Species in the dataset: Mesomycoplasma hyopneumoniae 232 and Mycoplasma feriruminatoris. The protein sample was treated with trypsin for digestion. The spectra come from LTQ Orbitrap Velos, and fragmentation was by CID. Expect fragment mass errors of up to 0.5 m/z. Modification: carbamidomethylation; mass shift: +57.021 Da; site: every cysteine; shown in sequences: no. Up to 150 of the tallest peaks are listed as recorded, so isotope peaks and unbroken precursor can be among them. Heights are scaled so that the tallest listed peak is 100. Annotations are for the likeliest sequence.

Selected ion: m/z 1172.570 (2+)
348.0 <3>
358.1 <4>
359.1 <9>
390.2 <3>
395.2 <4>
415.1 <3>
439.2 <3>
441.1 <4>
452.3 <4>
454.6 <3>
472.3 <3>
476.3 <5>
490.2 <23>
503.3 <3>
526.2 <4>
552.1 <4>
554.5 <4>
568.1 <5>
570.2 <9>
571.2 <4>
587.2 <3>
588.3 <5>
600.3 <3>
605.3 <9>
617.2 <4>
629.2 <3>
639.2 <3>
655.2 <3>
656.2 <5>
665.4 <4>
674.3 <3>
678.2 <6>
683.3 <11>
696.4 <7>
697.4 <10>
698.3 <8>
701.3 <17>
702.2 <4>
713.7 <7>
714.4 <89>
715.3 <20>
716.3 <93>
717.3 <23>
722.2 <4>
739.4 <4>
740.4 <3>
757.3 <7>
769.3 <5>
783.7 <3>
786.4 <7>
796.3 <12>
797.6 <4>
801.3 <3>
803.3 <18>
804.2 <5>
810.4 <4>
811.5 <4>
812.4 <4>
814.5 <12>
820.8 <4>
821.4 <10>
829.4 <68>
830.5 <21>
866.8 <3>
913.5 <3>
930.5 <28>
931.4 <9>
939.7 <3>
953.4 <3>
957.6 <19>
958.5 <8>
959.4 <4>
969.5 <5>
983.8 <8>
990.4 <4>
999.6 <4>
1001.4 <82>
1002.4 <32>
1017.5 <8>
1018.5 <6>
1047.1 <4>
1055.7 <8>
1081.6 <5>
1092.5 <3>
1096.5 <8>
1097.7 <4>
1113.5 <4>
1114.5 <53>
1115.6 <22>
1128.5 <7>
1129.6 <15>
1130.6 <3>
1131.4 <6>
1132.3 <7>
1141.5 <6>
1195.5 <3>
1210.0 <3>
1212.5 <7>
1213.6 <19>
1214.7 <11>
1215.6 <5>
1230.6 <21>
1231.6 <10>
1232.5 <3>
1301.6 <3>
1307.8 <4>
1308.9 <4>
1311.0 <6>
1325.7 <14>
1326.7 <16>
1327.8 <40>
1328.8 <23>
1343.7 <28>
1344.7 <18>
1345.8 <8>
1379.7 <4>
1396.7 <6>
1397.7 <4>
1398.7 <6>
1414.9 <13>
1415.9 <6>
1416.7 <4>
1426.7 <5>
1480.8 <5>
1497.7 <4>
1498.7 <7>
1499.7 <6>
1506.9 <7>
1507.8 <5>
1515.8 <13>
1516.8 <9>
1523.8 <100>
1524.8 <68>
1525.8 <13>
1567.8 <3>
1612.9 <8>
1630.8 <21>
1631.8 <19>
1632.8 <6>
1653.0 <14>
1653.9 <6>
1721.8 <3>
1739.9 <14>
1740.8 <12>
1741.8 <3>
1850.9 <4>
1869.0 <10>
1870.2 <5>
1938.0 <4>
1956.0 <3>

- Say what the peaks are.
  390.2  y3
503.3  y4
714.4  y6
829.4  y7
930.5  y8
1001.4  y9
1114.5  y10
1213.6  y11
1327.8  y12
1426.7  y13
1523.8  y14
1653.0  y15
1739.9  y16
1869.0  y17
1055.7  y19 2+
476.3  b4
605.3  b5
821.4  b7
1017.5  b9
1131.4  b10
1230.6  b11
1343.7  b12
1515.8  b14
1630.8  b15
600.3  y5-NH3
696.4  y6-H2O
697.4  y6-NH3
913.5  y8-NH3
1195.5  y11-H2O
1850.9  y17-H2O
587.2  b5-H2O
588.3  b5-NH3
674.3  b6-H2O
803.3  b7-H2O
1113.5  b10-H2O
1212.5  b11-H2O
1325.7  b12-H2O
1326.7  b12-NH3
1396.7  b13-H2O
1497.7  b14-H2O
1498.7  b14-NH3
1938.0  b18-NH3
715.3  y6 isotope
830.5  y7 isotope
931.4  y8 isotope
1002.4  y9 isotope
1018.5  b9 isotope
1115.6  y10 isotope
1214.7  y11 isotope
1231.6  b11 isotope
1328.8  y12 isotope
1344.7  b12 isotope
1499.7  b14-NH3 isotope
1516.8  b14 isotope
1524.8  y14 isotope
1631.8  b15 isotope
1653.9  y15 isotope
1740.8  y16 isotope

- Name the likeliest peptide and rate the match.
    SM[Oxidation]LQESEPVNVIATDPNLNEK, confident, 99%

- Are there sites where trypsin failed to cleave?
  Missed sites: 0.

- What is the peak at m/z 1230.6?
  m/z 1230.6 is b11: the first 11 residues (SMLQESEPVNV), charge 1+.